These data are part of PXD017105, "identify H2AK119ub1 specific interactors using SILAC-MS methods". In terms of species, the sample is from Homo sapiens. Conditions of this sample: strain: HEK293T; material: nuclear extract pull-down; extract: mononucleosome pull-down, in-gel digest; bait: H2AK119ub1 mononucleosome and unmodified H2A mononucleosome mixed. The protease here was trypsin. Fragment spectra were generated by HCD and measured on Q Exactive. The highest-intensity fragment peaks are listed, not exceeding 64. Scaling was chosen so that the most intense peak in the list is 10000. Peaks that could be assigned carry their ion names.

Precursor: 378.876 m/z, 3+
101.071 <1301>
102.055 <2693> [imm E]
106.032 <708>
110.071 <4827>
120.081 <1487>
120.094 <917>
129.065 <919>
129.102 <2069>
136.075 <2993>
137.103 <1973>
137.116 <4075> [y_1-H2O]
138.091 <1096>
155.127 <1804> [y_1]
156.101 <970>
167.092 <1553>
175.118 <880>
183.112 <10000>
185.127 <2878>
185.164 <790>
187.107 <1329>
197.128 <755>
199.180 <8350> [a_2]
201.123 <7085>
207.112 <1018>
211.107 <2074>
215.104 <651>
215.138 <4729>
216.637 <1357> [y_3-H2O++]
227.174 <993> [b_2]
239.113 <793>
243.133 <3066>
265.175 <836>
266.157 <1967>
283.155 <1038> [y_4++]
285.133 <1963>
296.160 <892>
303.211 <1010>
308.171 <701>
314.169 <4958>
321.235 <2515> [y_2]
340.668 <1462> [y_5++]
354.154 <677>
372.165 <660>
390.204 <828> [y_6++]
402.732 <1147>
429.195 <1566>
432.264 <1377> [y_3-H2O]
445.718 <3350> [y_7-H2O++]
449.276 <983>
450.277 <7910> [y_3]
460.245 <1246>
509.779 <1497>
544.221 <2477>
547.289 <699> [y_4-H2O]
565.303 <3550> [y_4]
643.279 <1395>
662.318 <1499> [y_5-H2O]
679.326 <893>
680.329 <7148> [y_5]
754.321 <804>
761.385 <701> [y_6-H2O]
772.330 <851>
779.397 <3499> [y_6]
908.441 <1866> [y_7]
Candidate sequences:
1. LIEVDDER(+10)K(+8) (firm, 99%)
Monoisotopic mass: 1133.6047 Da
Matched intensity: 40%
Bonds covered: 7 of 8
Source protein: Small ribosomal subunit protein eS6 (RPS6, P62753)
Location: 15-23
Taxon: Homo sapiens
Observed mass: 1133.606 Da
Residues the ladder does not order: none